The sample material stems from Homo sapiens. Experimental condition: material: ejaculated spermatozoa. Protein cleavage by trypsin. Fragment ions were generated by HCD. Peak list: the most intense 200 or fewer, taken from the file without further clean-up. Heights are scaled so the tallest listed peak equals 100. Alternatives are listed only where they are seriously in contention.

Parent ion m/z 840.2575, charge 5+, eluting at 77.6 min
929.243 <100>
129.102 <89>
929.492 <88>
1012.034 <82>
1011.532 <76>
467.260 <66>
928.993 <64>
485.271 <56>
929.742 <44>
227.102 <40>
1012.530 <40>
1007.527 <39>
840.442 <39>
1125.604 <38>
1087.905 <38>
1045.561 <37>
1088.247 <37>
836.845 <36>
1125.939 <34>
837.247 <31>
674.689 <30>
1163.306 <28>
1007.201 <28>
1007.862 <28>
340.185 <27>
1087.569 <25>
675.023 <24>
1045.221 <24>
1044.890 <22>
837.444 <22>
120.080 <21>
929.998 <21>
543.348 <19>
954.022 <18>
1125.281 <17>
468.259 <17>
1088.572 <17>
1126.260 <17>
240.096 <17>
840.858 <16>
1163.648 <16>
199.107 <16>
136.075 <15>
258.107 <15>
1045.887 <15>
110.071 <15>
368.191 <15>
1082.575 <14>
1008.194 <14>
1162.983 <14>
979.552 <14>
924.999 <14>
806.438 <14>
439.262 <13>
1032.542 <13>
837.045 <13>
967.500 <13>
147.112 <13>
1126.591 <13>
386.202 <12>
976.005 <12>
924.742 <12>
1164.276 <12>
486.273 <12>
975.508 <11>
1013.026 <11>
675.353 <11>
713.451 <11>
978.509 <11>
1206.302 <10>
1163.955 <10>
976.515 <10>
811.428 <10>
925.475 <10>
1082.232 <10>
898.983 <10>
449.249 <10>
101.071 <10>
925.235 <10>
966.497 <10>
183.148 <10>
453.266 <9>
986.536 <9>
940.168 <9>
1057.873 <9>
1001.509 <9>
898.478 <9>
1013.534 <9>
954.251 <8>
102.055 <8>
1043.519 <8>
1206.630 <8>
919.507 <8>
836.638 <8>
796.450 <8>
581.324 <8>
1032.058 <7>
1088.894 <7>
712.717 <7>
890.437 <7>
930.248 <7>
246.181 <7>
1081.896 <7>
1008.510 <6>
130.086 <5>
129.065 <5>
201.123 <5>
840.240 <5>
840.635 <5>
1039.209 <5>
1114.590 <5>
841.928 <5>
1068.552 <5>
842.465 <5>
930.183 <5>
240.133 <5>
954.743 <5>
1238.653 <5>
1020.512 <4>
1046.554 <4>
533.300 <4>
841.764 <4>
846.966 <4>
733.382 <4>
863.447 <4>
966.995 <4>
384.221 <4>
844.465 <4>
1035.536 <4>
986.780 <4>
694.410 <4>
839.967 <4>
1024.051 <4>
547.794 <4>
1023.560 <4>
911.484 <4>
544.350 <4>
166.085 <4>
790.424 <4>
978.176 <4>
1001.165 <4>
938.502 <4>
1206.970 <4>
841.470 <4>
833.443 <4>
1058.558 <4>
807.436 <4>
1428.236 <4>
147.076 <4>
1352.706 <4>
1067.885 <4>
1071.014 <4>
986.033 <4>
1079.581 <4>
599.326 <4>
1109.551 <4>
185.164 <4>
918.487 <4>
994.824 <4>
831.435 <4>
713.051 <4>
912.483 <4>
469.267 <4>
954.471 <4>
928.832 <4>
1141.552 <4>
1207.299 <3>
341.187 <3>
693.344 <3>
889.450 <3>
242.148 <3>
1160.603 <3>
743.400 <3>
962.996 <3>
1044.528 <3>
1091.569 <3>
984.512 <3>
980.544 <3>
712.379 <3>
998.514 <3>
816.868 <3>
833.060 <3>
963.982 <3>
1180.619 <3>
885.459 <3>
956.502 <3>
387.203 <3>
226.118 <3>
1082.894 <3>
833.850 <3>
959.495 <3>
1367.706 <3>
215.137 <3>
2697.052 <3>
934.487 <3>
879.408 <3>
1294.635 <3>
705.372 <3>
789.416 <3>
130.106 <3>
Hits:
#1 EQKVPEILQLSDALRDNILPELGVRFEDHEGLPTVVK (confidence 0.99)
Backbone bonds with an ion: 20 of 36 | Protein's organism: Homo sapiens | Residues the ladder does not order: E1-Q2, P5-I7, D12-D16, L22-E27, H29-E30, G31-L32, P33-V35
Interpreted peaks: 147.112 y1+, 246.181 y2+, 543.348 y5+, 713.451 y7+, 979.552 y9+, 547.794 y10++, 898.478 y16++, 599.326 y16+++, 962.996 y17++, 1011.532 y18++, 674.689 y18+++, 712.379 y19+++, 978.176 y26+++, 1007.201 y27+++, 1044.890 y28+++, 1087.569 y29+++, 1125.281 y30+++, 258.107 b2+, 386.202 b3+, 485.271 b4+, 533.300 b9++, 918.487 b16++, 975.508 b17++, 1032.058 b18++, 129.102 y1-H2O+, 130.086 y1-NH3+, 215.137 y4-NH3++, 240.096 b2-H2O+, 368.191 b3-H2O+, 467.260 b4-H2O+, 693.344 b6-H2O+, 806.438 b7-H2O+, 581.324 b10-NH3++, 966.497 b17-H2O++, 1079.581 b19-H2O++, 102.055 a1+, 836.845 precursor-NH3^5, 199.107 int PT, 201.123 int LS, 227.102 int PE, 242.148 int LQ, 340.185 int PEI, 453.266 int PEIL, 694.410 int PEILQL, 101.071 Imm-Q, 110.071 Imm-H, 120.080 Imm-F, 130.106 y1-H2O+ isotope, 341.187 int PEI isotope, 387.203 b3+ isotope, 468.259 b4-H2O+ isotope, 469.267 b4-H2O+ 2nd isotope, 486.273 b4+ isotope, 544.350 y5+ isotope, 675.023 y18+++ isotope, 675.353 y18+++ 2nd isotope, 712.717 y19+++ isotope, 713.051 y19+++ 2nd isotope, 807.436 b7-H2O+ isotope, 837.045 precursor-NH3^5 isotope, 837.247 precursor-NH3^5 2nd isotope, 837.444 precursor-NH3^5 3rd isotope, 898.983 y16++ isotope, 966.995 b17-H2O++ isotope, 976.005 b17++ isotope, 976.515 b17++ 2nd isotope, 978.509 y26+++ isotope, 1007.527 y27+++ isotope, 1007.862 y27+++ 2nd isotope, 1008.194 y27+++ 3rd isotope, 1012.034 y18++ isotope, 1012.530 y18++ 2nd isotope, 1013.026 y18++ 3rd isotope, 1045.221 y28+++ isotope, 1045.561 y28+++ 2nd isotope, 1045.887 y28+++ 3rd isotope, 1087.905 y29+++ isotope, 1088.247 y29+++ 2nd isotope, 1088.572 y29+++ 3rd isotope